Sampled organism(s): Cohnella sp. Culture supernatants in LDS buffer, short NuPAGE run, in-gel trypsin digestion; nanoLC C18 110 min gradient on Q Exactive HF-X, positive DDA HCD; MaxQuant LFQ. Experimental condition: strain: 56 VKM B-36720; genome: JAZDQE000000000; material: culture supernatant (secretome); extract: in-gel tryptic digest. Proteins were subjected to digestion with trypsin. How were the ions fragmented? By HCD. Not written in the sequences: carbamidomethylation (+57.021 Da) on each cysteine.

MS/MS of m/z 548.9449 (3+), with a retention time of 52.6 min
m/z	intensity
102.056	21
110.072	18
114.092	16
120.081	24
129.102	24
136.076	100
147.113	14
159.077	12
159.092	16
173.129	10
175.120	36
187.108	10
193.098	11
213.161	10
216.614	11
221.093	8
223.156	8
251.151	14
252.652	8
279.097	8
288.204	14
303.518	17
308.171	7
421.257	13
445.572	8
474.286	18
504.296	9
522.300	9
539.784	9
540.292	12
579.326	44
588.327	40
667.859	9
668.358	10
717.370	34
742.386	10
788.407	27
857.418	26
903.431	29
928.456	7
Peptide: HLGITGYDAENWLR (confidence 99%)
PTMs: none | Elemental formula: C74H109N21O22 | Calculated mass: 1643.8056 Da | Error: +4.4 ppm | Explained intensity: 75% | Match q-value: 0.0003 | Observed mass: 1643.813 Da
Matched peaks: immonium E 102.06, immonium H 110.07, immonium Y 136.08, internal TG 159.08, immonium W 159.09, y1 175.12, internal GY-CO 193.10, internal GY 221.09, a2 223.16, b2 251.15, b5-H2O 2+ 252.65, internal YD 279.10, y2 288.20, b3 308.17, b4 421.26, y3 474.29, b5-H2O 504.30, b5 522.30, b6 579.33, y4 588.33, y5 717.37, b7 742.39, y6 788.41, b8 857.42, y7 903.43, b9 928.46